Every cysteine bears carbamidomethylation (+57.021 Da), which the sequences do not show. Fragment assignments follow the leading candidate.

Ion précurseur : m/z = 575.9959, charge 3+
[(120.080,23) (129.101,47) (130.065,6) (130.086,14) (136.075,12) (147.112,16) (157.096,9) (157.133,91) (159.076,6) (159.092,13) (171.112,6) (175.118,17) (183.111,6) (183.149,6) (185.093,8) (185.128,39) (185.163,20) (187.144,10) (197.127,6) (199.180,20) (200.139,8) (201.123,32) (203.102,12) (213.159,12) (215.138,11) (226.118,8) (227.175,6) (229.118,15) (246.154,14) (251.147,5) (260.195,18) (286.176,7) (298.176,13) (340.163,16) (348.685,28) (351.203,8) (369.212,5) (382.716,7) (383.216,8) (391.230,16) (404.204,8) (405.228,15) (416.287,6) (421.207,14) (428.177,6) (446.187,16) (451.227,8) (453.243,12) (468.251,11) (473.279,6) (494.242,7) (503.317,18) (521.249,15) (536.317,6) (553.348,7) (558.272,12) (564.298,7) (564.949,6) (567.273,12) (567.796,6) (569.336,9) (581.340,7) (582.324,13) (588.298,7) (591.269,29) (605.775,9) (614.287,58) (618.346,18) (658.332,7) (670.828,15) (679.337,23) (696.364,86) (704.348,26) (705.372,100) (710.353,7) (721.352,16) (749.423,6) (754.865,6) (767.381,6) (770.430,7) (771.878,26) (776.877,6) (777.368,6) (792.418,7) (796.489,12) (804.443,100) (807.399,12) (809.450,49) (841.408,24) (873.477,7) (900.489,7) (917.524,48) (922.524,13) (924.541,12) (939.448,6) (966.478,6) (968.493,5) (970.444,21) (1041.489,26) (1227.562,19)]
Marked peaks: 129.10 y1-H2O | 130.09 y1-NH3 | 147.11 y1 | 201.12 a2 | 229.12 b2 | 260.20 y2 | 348.69 b6^2 | 405.23 b7^2 | 416.29 y4 | 453.24 PQNI internal | 468.25 KPQN internal | 503.32 y5 | 582.32 b5 | 618.35 y6 | 679.34 b6-NH3 | 696.36 b6 | 705.37 y7 | 749.42 y14^2 | 792.42 b7-NH3 | 804.44 y8 | 809.45 b7 | 900.49 y9-NH3 | 917.52 y9 | 922.52 b8
Candidates, best first:
1) DLKPQNILVSDSGVIK (99%)
PTMs: none | Monoisotopic mass: 1724.9672 Da | Precursor error: -0.8 ppm | Bonds covered: 11 of 15 | Protein: Cyclin-dependent kinase 2 (cdk-2, O61847) | Neutral mass: 1724.966 Da | Residues the ladder does not order: D1-L2, K3-Q5, G13-V14

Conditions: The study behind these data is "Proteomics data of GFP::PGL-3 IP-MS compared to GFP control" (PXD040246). The sample analysed here came from Caenorhabditis elegans. Peptides were produced with trypsin as the protease. Note that the data were acquired on Orbitrap Exploris 480 with HCD fragmentation.